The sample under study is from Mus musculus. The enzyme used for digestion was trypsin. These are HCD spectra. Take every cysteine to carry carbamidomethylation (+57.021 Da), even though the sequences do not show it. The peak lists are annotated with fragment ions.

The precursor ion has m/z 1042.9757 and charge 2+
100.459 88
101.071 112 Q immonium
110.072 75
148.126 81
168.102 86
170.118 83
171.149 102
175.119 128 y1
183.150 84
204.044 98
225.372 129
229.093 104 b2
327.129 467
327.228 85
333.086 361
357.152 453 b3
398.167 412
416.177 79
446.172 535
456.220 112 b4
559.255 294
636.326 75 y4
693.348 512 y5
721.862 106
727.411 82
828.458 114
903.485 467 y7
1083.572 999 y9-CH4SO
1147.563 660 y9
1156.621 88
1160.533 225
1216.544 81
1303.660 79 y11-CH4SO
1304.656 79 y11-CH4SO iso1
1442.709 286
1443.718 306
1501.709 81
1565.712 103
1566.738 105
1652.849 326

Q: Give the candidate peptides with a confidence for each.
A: NNQVM[+15.9949]DGYPM[+15.9949]PIGQFWR [90%]